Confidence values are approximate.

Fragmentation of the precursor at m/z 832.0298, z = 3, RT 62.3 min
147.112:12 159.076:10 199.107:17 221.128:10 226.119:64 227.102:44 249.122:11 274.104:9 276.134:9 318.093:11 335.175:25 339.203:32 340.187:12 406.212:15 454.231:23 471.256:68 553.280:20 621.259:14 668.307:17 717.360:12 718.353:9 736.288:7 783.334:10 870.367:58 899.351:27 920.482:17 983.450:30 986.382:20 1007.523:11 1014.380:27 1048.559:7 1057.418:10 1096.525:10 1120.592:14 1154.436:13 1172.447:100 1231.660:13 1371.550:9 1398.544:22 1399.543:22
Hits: {"SADYDRYDADPELLSDDFAGMK": "near certain, 99%"}
Modified residues: none
Chemical formula: C107H156N26O41S
Calculated mass: 2493.0642 Da
Mass error: +1.4 ppm
Explained intensity: 57%
Protein: CUE domain-containing protein 5 (MMYC01_205405, A0A175W3R9)
Species: Madurella mycetomatis
Measured neutral mass: 2493.068 Da
Fragment ions: y1 at 147.112, y3 at 335.175, y4 at 406.212, y5 at 553.280, y6 at 668.307, y7 at 783.334, y8 at 870.367, y9 at 983.450, y10 at 1096.525, b2 at 159.076, b3 at 274.104, b8 at 986.382, b9 at 1057.418, b10 at 1172.447, b12 at 1398.544, b10-H2O at 1154.436, int. PE-CO at 199.107, int. PE at 227.102, int. FAG at 276.134, int. SDD at 318.093, int. PEL at 340.187, b12+i at 1399.543

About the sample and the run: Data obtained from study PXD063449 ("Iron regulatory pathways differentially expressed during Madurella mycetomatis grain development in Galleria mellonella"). The sample comes from Madurella mycetomatis. Conditions of this sample: strain: MM55; material: mycelia; treatment: iron limitation; time: 7 days; medium: iron-deplete yeast nitrogen base with glucose and glutamine, pH 6.5; extract: SDS lysate, FASP tryptic digest. Proteins were cut into peptides with trypsin. How were the spectra acquired? On Q Exactive, using HCD.